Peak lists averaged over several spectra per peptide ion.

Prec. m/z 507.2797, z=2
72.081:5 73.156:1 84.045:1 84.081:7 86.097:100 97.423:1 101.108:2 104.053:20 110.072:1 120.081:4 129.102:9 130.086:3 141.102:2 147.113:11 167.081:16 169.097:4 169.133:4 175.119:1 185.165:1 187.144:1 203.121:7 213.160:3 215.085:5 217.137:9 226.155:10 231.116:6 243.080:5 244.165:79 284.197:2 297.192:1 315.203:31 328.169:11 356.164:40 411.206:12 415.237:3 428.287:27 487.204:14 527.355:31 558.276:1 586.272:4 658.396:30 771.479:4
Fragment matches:
* 147.11 = y1+
* 244.17 = y2+
* 315.20 = y3+
* 428.29 = y4+
* 527.36 = y5+
* 658.40 = y6+
* 771.48 = y7+
* 243.08 = b2+
* 356.16 = b3+
* 487.20 = b4+
* 586.27 = b5+
* 129.10 = y1-H2O+
* 130.09 = y1-NH3+
* 226.16 = y2-H2O+
* 297.19 = y3-H2O+
* 84.05 = a1+
* 215.09 = a2+
* 328.17 = a3+
* 558.28 = a5+
* 141.10 = int(AP-CO)
* 169.10 = int(AP)
* 185.17 = int(VL-CO)
* 203.12 = int(MV-CO)
* 213.16 = int(VL)
* 231.12 = int(MV)
* 284.20 = int(VLA)
* 415.24 = int(MVLA)
* 72.08 = imm V
* 84.08 = imm K-NH3
* 86.10 = imm L/I
* 101.11 = imm K
* 104.05 = imm M
Putative peptide: Q[-17.0265]MIMVLAPK (0.99)
Molecular formula: C46H80N10O11S2
Monoisotopic mass: 1012.5449 Da
Order not shown by the fragments: Q1-M2

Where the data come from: Biological source: Escherichia coli. The method of fragmentation was HCD.